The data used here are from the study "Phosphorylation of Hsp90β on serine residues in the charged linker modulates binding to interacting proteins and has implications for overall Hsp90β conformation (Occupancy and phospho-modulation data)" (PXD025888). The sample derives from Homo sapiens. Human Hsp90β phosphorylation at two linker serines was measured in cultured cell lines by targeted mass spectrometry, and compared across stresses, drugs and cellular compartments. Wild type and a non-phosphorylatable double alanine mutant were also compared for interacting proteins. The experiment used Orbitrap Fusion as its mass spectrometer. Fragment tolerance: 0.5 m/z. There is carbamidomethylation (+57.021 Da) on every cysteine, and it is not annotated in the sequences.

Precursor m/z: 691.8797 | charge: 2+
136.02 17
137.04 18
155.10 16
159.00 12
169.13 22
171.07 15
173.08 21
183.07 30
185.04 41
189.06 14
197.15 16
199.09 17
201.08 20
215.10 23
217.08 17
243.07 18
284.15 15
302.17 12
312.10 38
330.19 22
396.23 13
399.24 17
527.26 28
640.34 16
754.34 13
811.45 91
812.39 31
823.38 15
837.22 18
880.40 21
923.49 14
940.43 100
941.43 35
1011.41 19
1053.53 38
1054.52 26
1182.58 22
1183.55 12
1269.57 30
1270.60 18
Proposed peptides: {"ISELEGNLQTLR[Label:13C(6)15N(4)]": "near certain"}
Explained intensity: 69%
Cleavages seen: 10 of 11
Protein: Neurabin-2 (PPP1R9B, Q96SB3)
Protein positions: 801-812
Organism: Homo sapiens
Neutral mass: 1381.745 Da
Fragment annotation: 173.08 a2, 183.07 b2-H2O, 185.04 y1, 201.08 b2, 302.17 a3, 312.10 b3-H2O, 330.19 b3, 399.24 y3, 527.26 y4, 640.34 y5, 754.34 y6, 811.45 y7, 812.39 y7 iso1, 923.49 y8-NH3, 940.43 y8, 941.43 y8 iso1, 1053.53 y9, 1054.52 y9 iso1, 1182.58 y10, 1183.55 y10 iso1, 1269.57 y11, 1270.60 y11 iso1